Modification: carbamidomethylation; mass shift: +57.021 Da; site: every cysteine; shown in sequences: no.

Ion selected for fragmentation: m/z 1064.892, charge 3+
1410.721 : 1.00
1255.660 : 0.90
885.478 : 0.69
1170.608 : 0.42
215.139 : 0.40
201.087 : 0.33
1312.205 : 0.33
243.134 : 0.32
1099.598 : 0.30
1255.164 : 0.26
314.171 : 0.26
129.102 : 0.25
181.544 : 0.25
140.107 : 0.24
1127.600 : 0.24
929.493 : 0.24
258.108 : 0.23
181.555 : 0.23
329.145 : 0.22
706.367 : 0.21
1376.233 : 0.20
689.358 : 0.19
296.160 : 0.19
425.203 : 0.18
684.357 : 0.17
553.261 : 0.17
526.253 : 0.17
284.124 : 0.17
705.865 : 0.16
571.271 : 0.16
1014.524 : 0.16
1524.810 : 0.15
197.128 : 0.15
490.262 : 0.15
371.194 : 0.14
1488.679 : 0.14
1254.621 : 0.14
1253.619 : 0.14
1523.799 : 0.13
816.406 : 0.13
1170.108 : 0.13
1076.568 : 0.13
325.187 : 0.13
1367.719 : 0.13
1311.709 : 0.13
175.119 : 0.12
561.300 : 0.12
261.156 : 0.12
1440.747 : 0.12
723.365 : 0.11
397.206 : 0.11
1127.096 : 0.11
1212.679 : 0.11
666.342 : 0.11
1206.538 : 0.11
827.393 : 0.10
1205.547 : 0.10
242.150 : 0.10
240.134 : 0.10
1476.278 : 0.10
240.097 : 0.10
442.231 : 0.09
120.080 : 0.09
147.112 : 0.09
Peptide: ELAEQLGLSTGEKEK(+56.03)LPGELEPVQATQNK
Certainty: about even, 50%
Next best: ELAEQLGLSTGEK(+56.03)EKLPGELEPVQATQNK, about even, 40%
These differ only in where the modification sits.
Organism: Homo sapiens
Labelled peaks under the best match:
1410.721 → y13
885.478 → y8
215.139 → a2
201.087 → int(AE)
1312.205 → y24^2 iso1
243.134 → b2
1255.164 → y23^2
314.171 → b3
129.102 → y1-18
1127.600 → y10
258.108 → int(EQ)
329.145 → int(AEQ)
706.367 → y13^2 iso1
689.358 → y6
296.160 → b3-18
425.203 → b4-18
684.357 → b6
553.261 → b5-18
526.253 → int(PGELE)
284.124 → int(PGE)
705.865 → y13^2
571.271 → b5
1014.524 → y9
1524.810 → y14 iso1
197.128 → int(PV)
490.262 → y4
371.194 → int(EQL)
1523.799 → y14
1170.108 → y21^2
325.187 → int(PVQ)
1311.709 → y24^2
561.300 → y5
261.156 → y2
723.365 → b7-18
397.206 → int(LPGE)
666.342 → b6-18
242.150 → int(QL)
240.097 → int(EQ-18)
442.231 → int(LAEQ)
147.112 → y1

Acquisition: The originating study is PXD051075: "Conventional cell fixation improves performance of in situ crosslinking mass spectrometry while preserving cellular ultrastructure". The study covers Escherichia coli and Homo sapiens. Conditions of this sample: strain: A549; material: cells; treatment: 4% formaldehyde fixation; dose: 1 mM labeling reagent; time: 30 min labeling; medium: Ham's F-12K with 10% FBS. Protease used: trypsin. Spectra were acquired by HCD fragmentation; the instrument was Orbitrap Eclipse.